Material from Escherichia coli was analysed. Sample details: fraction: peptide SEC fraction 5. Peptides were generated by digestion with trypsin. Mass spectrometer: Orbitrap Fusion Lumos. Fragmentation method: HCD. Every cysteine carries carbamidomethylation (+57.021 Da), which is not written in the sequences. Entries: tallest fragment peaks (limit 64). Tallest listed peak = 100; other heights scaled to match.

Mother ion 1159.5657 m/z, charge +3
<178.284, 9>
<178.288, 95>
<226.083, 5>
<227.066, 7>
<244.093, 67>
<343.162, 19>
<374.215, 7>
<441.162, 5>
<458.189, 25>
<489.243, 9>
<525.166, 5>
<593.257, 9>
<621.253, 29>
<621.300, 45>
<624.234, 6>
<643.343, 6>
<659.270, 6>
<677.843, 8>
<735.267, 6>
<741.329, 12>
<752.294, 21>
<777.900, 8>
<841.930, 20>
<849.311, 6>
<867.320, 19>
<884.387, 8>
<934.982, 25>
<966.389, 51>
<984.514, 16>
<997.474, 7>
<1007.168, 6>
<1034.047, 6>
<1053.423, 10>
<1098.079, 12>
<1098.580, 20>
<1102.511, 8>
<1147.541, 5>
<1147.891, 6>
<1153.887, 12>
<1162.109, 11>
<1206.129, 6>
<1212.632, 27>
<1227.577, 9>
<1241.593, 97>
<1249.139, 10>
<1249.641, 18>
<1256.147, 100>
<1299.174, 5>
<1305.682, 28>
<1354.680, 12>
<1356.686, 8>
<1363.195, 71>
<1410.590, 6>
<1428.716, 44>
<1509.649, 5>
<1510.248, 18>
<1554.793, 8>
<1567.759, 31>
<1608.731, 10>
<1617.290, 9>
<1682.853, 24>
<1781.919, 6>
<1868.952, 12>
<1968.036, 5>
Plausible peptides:
1. DQVDYMDVSTQQVVSVGASLIPFLE(+14.02)HDDANR(+14.02): 0.60
2. DQVDYMDVSTQQVVSVGASLIPFLE(+14.02)HDD(+14.02)ANR: 0.25
3. other: 0.15
Protein: DNA-directed RNA polymerase subunit beta (rpoB, P0A8V4) | Position in protein: 648-678
Peak identities for the leading candidate: 1256.147 y23²⁺; 1241.593 y10; 1363.195 y25²⁺; 244.093 b2; 966.389 b8; 621.300 y10²⁺; 1428.716 y26²⁺; 1567.759 y28²⁺; 621.253 b5; 1305.682 y24²⁺; 1212.632 y22²⁺; 458.189 b4; 934.982 y17²⁺; 1682.853 y15; 752.294 b6; 841.930 y15²⁺; 1098.580 y20²⁺ 13C; 867.320 b7; 343.162 b3; 1510.248 y27²⁺; 984.514 y18²⁺; 1098.079 y20²⁺; 741.329 y6; 1354.680 y11; 1868.952 y17; 1153.887 precursor-NH3³⁺; 1162.109 y21²⁺; 1053.423 b9; 1608.731 b14; 593.257 a5; 1617.290 y29²⁺; 489.243 y4; 884.387 y7; 1554.793 y13; 677.843 y11²⁺; 777.900 y13²⁺; 227.066 b2-NH3; 374.215 y3; 997.474 y8; 1410.590 b12; 1034.047 y19²⁺; 849.311 b7-H2O; 735.267 b6-NH3; 1781.919 y16; 525.166 int DYMD; 1968.036 y18; 1509.649 b13; 226.083 b2-H2O; 441.162 b4-NH3